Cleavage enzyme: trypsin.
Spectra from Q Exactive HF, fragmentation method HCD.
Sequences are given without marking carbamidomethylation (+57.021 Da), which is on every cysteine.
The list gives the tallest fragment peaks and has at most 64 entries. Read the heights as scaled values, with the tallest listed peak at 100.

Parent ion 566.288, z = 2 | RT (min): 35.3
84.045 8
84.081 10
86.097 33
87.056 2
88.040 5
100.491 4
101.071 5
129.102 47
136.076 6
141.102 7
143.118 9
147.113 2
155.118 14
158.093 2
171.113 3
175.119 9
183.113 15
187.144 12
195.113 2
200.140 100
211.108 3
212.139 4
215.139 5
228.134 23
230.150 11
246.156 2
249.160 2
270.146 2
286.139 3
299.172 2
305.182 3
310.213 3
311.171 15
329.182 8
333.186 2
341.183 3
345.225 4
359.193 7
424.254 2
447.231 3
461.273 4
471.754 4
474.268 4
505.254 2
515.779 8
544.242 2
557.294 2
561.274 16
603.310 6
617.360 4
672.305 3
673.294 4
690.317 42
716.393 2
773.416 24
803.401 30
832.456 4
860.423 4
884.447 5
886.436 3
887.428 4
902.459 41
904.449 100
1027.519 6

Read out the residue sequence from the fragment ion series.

A precursor at m/z 566.288 with charge 2+ means a neutral mass of 1130.561 Da.

Series: y; read from: C-terminus; start: water plus a proton (19.018):
y1 175.119: +156.101 = R
y2 246.156: +71.037 = A
y3 333.186: +87.030 = S
y4 447.231: +114.045 = N
y5 561.274: +114.043 = N
y6 690.317: +129.043 = E
y7 803.401: +113.084 = L/I
y8 904.449: +101.048 = T
MH+ - last y ion: 227.12 = a gap consistent with A + R, or L/I + N, or Q + V

Reading the b ions from the N-terminus, with a proton (1.007) as the start:
b2 228.134: +227.127 = a gap consistent with A + R, or L/I + N, or Q + V
b3 329.182: +101.048 = T

Sequence with mass gaps: [gap 227.127]TLENNSAR. L stands for leucine or isoleucine, which have the same mass.

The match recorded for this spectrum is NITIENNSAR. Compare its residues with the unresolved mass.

The gap of 227.127 is NI, calculated 227.127.
Whole peptide: calculated 1130.568 Da, measured 1130.561.

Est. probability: 99%
Fragment annotation:
* 84.045 = E-H2O immonium
* 86.097 = L/I immonium
* 87.056 = a1
* 158.093 = y1-NH3
* 175.119 = y1
* 187.144 = internal-IT-CO
* 200.140 = a2
* 211.108 = b2-NH3
* 215.139 = internal-IT
* 228.134 = b2
* 246.156 = y2
* 311.171 = b3-H2O
* 329.182 = b3
* 333.186 = y3
* 424.254 = b4-H2O
* 447.231 = y4
* 561.274 = y5
* 672.305 = y6-H2O
* 673.294 = y6-NH3
* 690.317 = y6
* 803.401 = y7
* 887.428 = y8-NH3
* 904.449 = y8
Likely also present: TKEGLEEGLR, 2+, precursor 566.30. Ions: b2 230.150, y3 345.225, b3 359.193, y4 474.268, y5 603.310, y6 716.393, y7 773.416, y8 902.459